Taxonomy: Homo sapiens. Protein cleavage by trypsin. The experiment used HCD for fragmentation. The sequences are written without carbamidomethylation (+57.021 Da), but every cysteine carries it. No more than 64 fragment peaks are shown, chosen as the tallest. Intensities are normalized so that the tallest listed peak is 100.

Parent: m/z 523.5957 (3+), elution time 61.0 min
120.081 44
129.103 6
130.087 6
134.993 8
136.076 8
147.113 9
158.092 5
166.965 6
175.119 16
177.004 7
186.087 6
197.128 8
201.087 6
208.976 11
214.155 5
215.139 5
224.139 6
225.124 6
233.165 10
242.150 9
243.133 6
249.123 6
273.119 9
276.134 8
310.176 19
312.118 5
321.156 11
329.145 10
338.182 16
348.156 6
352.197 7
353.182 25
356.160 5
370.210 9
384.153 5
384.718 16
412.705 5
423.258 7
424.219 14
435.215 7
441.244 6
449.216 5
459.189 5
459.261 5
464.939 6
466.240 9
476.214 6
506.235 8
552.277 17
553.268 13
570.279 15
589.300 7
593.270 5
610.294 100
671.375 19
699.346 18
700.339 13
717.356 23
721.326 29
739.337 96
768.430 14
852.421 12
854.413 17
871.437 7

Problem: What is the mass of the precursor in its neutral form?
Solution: First m/z − 1.00728, then × 3: 1567.765 Da.

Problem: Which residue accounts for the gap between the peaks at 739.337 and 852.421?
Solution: Gap 113.084: leucine or isoleucine (L/I), residue mass 113.084.

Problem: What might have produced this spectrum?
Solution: QLQAEFIESGQYR
Conf.: secure, 99%
Could also be: n/a

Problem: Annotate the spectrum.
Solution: 120.081 = F immonium, 136.076 = Y immonium, 158.092 = y1-NH3, 175.119 = y1, 186.087 = internal-GQ, 201.087 = internal-AE, 214.155 = a2, 215.139 = internal-IE-CO, 224.139 = b2-H2O, 225.124 = b2-NH3, 242.150 = b2, 243.133 = internal-IE, 273.119 = internal-SGQ, 321.156 = y2-NH3, 329.145 = internal-QAE, 338.182 = y2, 348.156 = internal-AEF, 352.197 = b3-H2O, 353.182 = b3-NH3, 370.210 = b3, 424.219 = b4-NH3, 441.244 = b4, 449.216 = y3-NH3, 466.240 = y3, 476.214 = internal-QAEF, 506.235 = y4-NH3, 552.277 = b5-H2O, 593.270 = y5-NH3, 610.294 = y5, 699.346 = b6-H2O, 717.356 = b6, 721.326 = y6-H2O, 739.337 = y6, 852.421 = y7

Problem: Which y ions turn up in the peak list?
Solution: y1, y2, y3, y5, y6 and y7.

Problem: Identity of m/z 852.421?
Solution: m/z 852.421, ion y7, the last 7 residues (IESGQYR), charge 1+.

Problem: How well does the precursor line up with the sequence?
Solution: The calculated m/z equals 523.5950; accordingly, the error equals +1.4 ppm.